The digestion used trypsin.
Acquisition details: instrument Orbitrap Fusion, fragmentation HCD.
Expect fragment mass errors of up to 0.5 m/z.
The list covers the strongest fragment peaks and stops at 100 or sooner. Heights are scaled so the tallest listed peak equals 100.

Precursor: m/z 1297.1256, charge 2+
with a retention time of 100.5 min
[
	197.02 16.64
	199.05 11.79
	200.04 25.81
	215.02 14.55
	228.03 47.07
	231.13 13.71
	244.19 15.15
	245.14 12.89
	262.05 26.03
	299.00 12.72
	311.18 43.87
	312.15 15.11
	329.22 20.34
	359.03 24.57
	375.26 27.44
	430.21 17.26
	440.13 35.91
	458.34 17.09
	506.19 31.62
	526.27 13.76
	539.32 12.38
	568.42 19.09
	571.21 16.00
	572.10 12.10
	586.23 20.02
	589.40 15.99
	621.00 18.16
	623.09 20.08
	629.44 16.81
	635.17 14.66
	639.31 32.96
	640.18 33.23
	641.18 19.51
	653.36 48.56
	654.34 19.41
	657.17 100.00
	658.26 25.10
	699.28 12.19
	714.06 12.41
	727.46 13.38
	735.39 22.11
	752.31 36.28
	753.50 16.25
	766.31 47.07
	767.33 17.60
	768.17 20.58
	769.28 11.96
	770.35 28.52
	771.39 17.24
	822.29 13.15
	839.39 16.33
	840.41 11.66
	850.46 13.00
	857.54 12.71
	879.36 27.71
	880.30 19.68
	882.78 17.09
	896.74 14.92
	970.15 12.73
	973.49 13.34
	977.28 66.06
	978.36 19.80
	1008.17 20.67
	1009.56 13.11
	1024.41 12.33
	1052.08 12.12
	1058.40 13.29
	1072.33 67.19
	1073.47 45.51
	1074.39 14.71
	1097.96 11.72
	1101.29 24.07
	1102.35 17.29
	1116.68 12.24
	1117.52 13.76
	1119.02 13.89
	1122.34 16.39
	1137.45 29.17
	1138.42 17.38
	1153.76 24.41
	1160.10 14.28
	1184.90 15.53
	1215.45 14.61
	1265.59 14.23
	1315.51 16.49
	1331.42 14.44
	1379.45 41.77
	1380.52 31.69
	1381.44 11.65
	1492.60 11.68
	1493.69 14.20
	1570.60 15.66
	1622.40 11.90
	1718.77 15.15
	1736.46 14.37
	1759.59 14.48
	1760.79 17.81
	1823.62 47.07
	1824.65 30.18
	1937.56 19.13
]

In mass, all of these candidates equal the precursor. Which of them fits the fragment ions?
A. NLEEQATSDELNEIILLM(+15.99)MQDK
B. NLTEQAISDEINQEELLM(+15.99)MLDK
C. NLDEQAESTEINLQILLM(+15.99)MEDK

Candidate B. The counts of b and y ions that match are 4 for A, 21 for B and 4 for C.

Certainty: 95%
Identified fragments: a2 at 200.04, b2 at 228.03, y2 at 262.05, b3-H2O at 311.18, b3 at 329.22, y3 at 375.26, a4 at 430.21, b4-H2O at 440.13, y4 at 506.19, b5 at 586.23, y5-H2O at 635.17, b6-H2O at 639.31, b6-NH3 at 640.18, y5 at 653.36, y5 13C at 654.34, b6 at 657.17, b6 13C at 658.26, b7-H2O at 752.31, b7-H2O 13C at 753.50, y6 at 766.31, y6 13C at 767.33, b7 at 770.35, b7 13C at 771.39, b8-H2O at 839.39, y7 at 879.36, y7 13C at 880.30, b10 at 1101.29, b10 13C at 1102.35, y9 at 1137.45, y9 13C at 1138.42, y10 at 1265.59, y11 at 1379.45, y11 13C at 1380.52, y12 at 1492.60, y15 at 1823.62, y15 13C at 1824.65